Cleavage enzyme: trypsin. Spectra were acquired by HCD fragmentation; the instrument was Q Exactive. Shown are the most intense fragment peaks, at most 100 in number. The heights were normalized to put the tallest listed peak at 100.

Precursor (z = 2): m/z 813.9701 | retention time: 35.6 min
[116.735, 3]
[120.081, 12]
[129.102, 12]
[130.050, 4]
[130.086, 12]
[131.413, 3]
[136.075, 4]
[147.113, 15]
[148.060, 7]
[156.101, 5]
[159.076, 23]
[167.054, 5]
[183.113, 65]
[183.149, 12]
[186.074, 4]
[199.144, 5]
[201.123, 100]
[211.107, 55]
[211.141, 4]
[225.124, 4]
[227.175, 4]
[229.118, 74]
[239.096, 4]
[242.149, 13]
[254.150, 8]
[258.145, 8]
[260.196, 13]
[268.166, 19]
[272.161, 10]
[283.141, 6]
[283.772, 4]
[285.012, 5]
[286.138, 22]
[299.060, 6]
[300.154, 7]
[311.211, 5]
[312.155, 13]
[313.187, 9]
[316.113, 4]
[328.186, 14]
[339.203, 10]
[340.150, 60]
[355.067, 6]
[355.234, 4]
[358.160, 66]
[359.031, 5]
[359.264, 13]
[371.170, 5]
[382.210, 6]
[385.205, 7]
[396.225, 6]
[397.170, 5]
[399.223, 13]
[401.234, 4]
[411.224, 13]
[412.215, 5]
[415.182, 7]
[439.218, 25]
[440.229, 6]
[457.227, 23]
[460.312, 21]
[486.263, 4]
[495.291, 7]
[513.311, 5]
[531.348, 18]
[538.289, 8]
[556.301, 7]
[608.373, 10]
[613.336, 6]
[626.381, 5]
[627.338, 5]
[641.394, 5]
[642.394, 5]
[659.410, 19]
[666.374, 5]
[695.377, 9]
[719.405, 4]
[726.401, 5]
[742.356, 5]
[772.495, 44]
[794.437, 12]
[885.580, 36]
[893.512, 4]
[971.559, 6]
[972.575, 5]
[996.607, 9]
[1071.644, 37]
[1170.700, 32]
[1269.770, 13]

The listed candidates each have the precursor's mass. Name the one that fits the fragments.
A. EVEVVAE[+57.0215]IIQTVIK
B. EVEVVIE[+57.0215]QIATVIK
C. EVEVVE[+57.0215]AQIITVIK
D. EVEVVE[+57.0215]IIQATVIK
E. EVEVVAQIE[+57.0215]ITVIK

Choice D, EVEVVE[+57.0215]IIQATVIK. Ion matches (b and y): 12 for A, 13 for B, 13 for C, 16 for D and 12 for E.

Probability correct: 0.90
Assignments:
m/z 129.102: y1-H2O
m/z 130.086: y1-NH3
m/z 147.113: y1
m/z 199.144: int(VV)
m/z 201.123: a2
m/z 211.107: b2-H2O
m/z 227.175: int(II)
m/z 229.118: b2
m/z 242.149: int(IQ)
m/z 254.150: int(ATV-H2O)
m/z 258.145: int(VE[+57.0215]-CO)
m/z 260.196: y2
m/z 272.161: int(ATV)
m/z 286.138: int(VE[+57.0215])
m/z 300.154: int(E[+57.0215]I)
m/z 313.187: int(IQA)
m/z 328.186: int(VEV)
m/z 340.150: b3-H2O
m/z 355.234: int(IIQ)
m/z 358.160: b3
m/z 359.264: y3
m/z 385.205: int(VVE[+57.0215])
m/z 399.223: int(VE[+57.0215]I)
m/z 439.218: b4-H2O
m/z 457.227: b4
m/z 460.312: y4
m/z 531.348: y5
m/z 538.289: b5-H2O
m/z 556.301: b5
m/z 626.381: y11-H2O++
m/z 641.394: y6-H2O
m/z 642.394: y6-NH3
m/z 659.410: y6
m/z 742.356: b6
m/z 772.495: y7
m/z 885.580: y8
m/z 1071.644: y9
m/z 1170.700: y10
m/z 1269.770: y11